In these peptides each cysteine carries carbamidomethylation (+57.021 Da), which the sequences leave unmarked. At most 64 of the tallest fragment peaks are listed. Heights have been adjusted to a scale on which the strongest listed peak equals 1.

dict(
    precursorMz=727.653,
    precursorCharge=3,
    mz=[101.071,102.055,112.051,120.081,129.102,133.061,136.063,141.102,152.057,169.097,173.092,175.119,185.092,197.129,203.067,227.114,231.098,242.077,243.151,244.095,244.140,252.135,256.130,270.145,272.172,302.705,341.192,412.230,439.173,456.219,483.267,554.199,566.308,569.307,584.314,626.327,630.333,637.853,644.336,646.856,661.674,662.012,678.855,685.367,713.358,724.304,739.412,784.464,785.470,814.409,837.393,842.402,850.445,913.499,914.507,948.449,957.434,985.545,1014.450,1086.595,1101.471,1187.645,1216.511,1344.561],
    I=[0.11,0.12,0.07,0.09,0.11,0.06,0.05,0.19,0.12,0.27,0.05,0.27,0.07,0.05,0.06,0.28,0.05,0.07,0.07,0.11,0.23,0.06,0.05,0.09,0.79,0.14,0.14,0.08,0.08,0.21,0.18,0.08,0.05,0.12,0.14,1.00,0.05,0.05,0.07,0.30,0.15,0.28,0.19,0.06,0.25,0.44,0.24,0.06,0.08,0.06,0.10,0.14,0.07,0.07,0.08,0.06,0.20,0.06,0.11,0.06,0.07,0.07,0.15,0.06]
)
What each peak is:
y1 +R: 175.119
y2 +P: 272.172
y3 +S(ph): 439.173
y4 +D: 554.199
y6 +GL: 724.304
y7 +I: 837.393
b2 +SR: 244.140
b3 +P: 341.192
b4 +A: 412.230
b5 +A: 483.267
b6 +T: 584.314
b7 +E: 713.358
b8 +E: 842.402
b9 +D: 957.434
b10 +G: 1014.450
b11 +S: 1101.471
b12 +D: 1216.511
b13 +Q: 1344.561
y4-H3PO4: 456.219
y5-H3PO4: 569.307
y6-H3PO4: 626.327
y7-H3PO4: 739.412
b2-NH3: 227.114
b6-H2O: 566.308
a7: 685.367
a8: 814.409
internal-PA-CO: 141.102
internal-PA: 169.097
internal-AT: 173.092
internal-SD: 203.067
internal-TE: 231.098
internal-DQ: 244.095
imm. Q: 101.071
imm. E: 102.055
Suggested sequence: SRPAATEEDGSDQIGLDS(ph)PR
Confidence in the match: firm, 99%
Calculated monoisotopic mass: 2179.9383 Da
Explained intensity: 70%
Bonds covered: 17 of 19
Precursor neutral mass: 2179.937 Da
Order not shown by the fragments: S1-R2, G15-L16

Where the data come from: The sample under study is from Neurospora crassa. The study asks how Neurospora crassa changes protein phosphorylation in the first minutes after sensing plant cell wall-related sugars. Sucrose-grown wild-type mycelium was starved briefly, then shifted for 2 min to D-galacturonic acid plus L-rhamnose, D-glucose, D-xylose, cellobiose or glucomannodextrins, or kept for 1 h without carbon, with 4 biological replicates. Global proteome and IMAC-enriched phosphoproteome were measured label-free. Recorded for this sample: strain: FGSC 2489; genotype: wild type; medium: Vogel's salts, pre-grown on 2% sucrose; treatment: glucomannodextrins; dose: 2 mM; time: 2 minute; extract: IMAC phosphopeptide enrichment. Instrument: Q Exactive.